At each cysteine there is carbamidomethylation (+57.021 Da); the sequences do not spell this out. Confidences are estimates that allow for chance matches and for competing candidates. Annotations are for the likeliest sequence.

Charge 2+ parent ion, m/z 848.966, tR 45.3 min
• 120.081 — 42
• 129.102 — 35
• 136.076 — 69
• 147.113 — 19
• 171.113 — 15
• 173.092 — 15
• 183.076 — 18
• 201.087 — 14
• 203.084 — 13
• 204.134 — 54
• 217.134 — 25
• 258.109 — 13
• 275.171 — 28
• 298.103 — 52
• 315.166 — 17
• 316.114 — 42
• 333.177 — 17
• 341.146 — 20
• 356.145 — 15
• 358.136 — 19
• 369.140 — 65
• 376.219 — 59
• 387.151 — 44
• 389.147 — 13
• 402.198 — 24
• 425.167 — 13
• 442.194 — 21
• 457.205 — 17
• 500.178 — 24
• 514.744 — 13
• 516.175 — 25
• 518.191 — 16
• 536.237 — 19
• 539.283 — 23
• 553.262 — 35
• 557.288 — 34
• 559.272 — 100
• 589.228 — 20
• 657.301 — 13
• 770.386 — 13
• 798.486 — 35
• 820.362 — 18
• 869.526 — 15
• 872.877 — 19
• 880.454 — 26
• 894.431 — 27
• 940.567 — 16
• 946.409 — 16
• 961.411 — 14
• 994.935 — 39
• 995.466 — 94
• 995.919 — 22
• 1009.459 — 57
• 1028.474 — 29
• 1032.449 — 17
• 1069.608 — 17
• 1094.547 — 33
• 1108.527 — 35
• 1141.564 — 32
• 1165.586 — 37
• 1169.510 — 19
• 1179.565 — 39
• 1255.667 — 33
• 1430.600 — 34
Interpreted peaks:
| m/z | ion |
|---|---|
| 171.113 | b2 |
| 798.486 | y7 |
| 869.526 | y8 |
| 940.567 | y9 |
| 1069.608 | y10 |
| 1255.667 | y12 |
Shortlist:
1. VATGLGQ[+0.9840]EAAPLVDKAR [favoured]
Measured neutral mass: 1695.917 Da

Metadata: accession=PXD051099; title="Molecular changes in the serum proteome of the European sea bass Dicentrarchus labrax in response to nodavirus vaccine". Origin (species): Dicentrarchus labrax. Conditions of this sample: material: blood serum. For digestion, trypsin was used. Note that the instrument was Orbitrap Exploris 480.